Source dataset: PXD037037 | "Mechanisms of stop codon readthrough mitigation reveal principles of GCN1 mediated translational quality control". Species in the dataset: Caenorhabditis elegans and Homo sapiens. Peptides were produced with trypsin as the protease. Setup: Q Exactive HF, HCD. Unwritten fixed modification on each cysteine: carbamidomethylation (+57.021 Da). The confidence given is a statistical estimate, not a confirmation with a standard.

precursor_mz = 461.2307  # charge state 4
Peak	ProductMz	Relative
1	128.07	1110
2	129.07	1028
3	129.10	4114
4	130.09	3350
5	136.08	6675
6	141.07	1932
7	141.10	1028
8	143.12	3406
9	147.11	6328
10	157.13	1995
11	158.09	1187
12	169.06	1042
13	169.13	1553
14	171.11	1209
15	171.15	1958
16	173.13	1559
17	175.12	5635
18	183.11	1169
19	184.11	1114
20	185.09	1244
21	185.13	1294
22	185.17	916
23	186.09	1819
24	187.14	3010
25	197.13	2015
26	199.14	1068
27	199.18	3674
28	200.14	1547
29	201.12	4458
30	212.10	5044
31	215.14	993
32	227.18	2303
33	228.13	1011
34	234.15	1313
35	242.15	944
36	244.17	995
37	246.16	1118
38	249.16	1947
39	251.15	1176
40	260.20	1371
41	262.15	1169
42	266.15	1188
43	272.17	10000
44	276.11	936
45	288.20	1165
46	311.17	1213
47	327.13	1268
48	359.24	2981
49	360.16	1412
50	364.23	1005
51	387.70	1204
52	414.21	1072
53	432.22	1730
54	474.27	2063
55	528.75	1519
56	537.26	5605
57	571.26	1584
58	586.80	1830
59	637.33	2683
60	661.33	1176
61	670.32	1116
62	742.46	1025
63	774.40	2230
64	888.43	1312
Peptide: IMDPNVVGQNHYDIAR (0.99)
PTMs: none
Theoretical neutral mass: 1840.8890 Da
Precursor mass error: +2.5 ppm
Bond coverage: 11 of 15
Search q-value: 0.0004
Protein match: ATP synthase subunit beta, mitochondrial (atp-2, P46561)
Position in protein: 416-431
Observed mass: 1840.894 Da
Ions assigned: imm(Y) = 136.08, y(1)-NH3 = 158.09, y(1) = 175.12, y(2) = 246.16, internal PNV = 311.17, internal DPN = 327.13, y(3) = 359.24, b(3) = 360.16, y(6)^2 = 387.70, y(4) = 474.27, y(9)-NH3^2 = 528.75, y(9)^2 = 537.26, b(5) = 571.26, y(10)^2 = 586.80, y(5) = 637.33, b(6) = 670.32, y(6) = 774.40, y(7) = 888.43